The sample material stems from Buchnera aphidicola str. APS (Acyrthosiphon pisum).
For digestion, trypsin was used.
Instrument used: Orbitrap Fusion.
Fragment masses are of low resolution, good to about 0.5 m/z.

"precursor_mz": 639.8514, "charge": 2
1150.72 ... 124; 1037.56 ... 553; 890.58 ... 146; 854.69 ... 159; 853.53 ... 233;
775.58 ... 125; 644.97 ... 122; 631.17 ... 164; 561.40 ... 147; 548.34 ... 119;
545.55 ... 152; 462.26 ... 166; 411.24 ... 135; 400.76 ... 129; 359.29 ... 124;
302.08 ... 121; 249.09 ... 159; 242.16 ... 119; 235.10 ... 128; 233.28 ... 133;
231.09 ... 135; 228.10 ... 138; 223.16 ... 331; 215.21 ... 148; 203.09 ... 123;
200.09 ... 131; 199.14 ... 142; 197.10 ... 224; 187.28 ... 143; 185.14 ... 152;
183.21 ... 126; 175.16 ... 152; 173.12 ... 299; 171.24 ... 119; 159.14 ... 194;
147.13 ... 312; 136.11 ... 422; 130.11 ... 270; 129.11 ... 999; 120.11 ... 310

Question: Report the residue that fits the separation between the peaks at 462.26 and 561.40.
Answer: Subtraction gives 99.14, which matches the residue mass of valine (V) (99.07).

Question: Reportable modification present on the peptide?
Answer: No.

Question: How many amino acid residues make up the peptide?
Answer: A total of 11 residues.

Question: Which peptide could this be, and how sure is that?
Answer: KIFDVDVDSIK 99%

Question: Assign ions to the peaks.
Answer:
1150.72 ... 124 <y10>; 1037.56 ... 553 <y9>; 890.58 ... 146 <y8>; 854.69 ... 159 <?>; 853.53 ... 233 <?>;
775.58 ... 125 <y7>; 644.97 ... 122 <?>; 631.17 ... 164 <p-H2O²⁺>; 561.40 ... 147 <y5>; 548.34 ... 119 <?>;
545.55 ... 152 <?>; 462.26 ... 166 <y4>; 411.24 ... 135 <?>; 400.76 ... 129 <?>; 359.29 ... 124 <?>;
302.08 ... 121 <?>; 249.09 ... 159 <?>; 242.16 ... 119 <b2>; 235.10 ... 128 <?>; 233.28 ... 133 <?>;
231.09 ... 135 <?>; 228.10 ... 138 <?>; 223.16 ... 331 <?>; 215.21 ... 148 <?>; 203.09 ... 123 <?>;
200.09 ... 131 <?>; 199.14 ... 142 <?>; 197.10 ... 224 <?>; 187.28 ... 143 <?>; 185.14 ... 152 <?>;
183.21 ... 126 <?>; 175.16 ... 152 <?>; 173.12 ... 299 <?>; 171.24 ... 119 <?>; 159.14 ... 194 <?>;
147.13 ... 312 <y1>; 136.11 ... 422 <?>; 130.11 ... 270 <?>; 129.11 ... 999 <y1-H2O>; 120.11 ... 310 <imm(F)>

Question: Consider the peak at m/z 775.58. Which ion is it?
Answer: mz=775.58; ion=y7; description=the last 7 residues (VDVDSIK), charge 1+

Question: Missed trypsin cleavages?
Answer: Missed cleavages: 1; C-terminal to K1.